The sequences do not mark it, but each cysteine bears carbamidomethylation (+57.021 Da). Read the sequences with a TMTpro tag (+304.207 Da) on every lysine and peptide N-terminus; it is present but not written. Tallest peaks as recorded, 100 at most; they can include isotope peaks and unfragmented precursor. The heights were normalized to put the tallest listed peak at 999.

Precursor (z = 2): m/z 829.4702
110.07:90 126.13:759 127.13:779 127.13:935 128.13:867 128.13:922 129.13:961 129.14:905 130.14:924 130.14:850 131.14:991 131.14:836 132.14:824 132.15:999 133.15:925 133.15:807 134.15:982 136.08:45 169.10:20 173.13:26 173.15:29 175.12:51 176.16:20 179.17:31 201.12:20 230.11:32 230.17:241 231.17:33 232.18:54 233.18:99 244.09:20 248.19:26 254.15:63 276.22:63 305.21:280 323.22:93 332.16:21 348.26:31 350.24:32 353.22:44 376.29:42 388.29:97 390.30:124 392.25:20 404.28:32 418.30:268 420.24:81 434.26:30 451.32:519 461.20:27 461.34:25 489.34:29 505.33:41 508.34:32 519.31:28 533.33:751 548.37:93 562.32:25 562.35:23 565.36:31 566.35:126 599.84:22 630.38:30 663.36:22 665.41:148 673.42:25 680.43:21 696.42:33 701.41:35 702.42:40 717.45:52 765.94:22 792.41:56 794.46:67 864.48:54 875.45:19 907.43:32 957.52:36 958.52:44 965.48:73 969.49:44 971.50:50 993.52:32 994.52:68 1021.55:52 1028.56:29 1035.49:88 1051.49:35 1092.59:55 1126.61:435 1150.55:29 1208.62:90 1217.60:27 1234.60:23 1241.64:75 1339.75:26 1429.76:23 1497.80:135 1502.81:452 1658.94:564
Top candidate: LDPAYQ(deam)VDK
ID confidence: 0.99
Other contenders: none close
Modifications: deamidation on Q6
Chemical formula: C63[13C]14H122N12[15N]4O23
Calculated mass: 1656.9220 Da
Mass error: +2.3 ppm
Cleavages seen: 8 of 8
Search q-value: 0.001
Measured neutral mass: 1656.926 Da
Order not shown by the fragments: none
Annotated peaks: reporter ion = 126.13, reporter ion = 127.13, reporter ion = 127.13, reporter ion = 128.13, reporter ion = 128.13, reporter ion = 129.13, reporter ion = 129.14, reporter ion = 130.14, reporter ion = 130.14, reporter ion = 131.14, reporter ion = 131.14, reporter ion = 132.14, reporter ion = 132.15, reporter ion = 133.15, reporter ion = 133.15, reporter ion = 134.15, immonium Y = 136.08, whole tag = 305.21, PAY internal = 332.16, a1 = 390.30, b1 = 418.30, y1 = 451.32, PAYQ(deam) internal = 461.20, a2 = 505.33, b2 = 533.33, y2 = 566.35, b3 = 630.38, y3 = 665.41, a4 = 673.42, b4 = 701.41, y4 = 794.46, b5 = 864.48, y5 = 957.52, y5 isotope = 958.52, b6 = 993.52, y6 = 1028.56, b7 = 1092.59

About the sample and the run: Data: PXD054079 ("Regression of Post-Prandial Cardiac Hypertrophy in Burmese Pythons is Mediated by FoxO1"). Sample organism: Python bivittatus. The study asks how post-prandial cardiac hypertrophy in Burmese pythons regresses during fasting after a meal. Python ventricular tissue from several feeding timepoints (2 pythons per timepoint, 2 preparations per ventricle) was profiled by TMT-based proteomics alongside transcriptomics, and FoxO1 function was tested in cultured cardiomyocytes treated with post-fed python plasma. Recorded for this sample: material: heart ventricle tissue; mixed: pooled feeding timepoints (TMT multiplex). Peptides were produced with trypsin as the protease. Tandem mass spectra were obtained on Q Exactive HF-X. These are deconvoluted peaks, so an ion of higher charge, the precursor included, can appear at its 1+ m/z.